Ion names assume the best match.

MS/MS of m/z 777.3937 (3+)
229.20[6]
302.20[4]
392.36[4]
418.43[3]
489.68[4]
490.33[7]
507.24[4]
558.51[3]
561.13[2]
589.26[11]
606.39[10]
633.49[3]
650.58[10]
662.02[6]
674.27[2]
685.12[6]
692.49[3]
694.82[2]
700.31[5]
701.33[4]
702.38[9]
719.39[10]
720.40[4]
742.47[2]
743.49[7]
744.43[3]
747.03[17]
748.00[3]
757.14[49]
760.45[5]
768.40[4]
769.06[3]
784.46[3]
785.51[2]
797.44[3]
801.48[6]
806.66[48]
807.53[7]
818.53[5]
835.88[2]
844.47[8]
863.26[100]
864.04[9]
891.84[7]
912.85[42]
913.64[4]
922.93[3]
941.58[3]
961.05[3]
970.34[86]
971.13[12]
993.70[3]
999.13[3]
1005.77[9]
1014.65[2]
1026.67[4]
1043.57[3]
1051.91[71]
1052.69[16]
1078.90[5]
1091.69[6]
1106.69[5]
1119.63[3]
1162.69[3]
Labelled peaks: y5 558.51; y7 +GQ 743.49; y8 +T 844.47; y12 1162.69; y13++ +H 650.58; y15++ +NV 757.14; y16++ +V 806.66; y17++ +L 863.26; y18++ +V 912.85; y19++ +D 970.34; y20++ +Y 1051.91; b2 +(cam)-GN 229.20; b3 +Y 392.36; b4 +D 507.24; b5 +V 606.39; b6 +L 719.39; b7 +V 818.53; b5-NH3 589.26; b6-NH3 702.38; b7-NH3 801.48; b6 iso1 720.40; y7 iso1 744.43
Proposed peptide: (cam)-GNYDVLVNVHGGGFTGQAQAIR
Match confidence: toss-up
Close rivals: none
Neutral mass: 2329.159 Da

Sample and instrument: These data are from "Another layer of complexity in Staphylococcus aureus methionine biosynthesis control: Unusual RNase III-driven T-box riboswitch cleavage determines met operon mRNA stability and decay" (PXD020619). The biological source of the sample is Staphylococcus aureus subsp. aureus str. Newman. Experimental condition: strain: Newman; material: cells; medium: chemically defined medium without methionine; treatment: methionine addition after methionine deprivation; dose: 10 mM methionine; time: 60 min after methionine addition; method: Orbitrap Elite, label-free. The enzyme used for digestion was trypsin. MS/MS fragmentation: CID. Fragment m/z values are accurate only to about 0.5.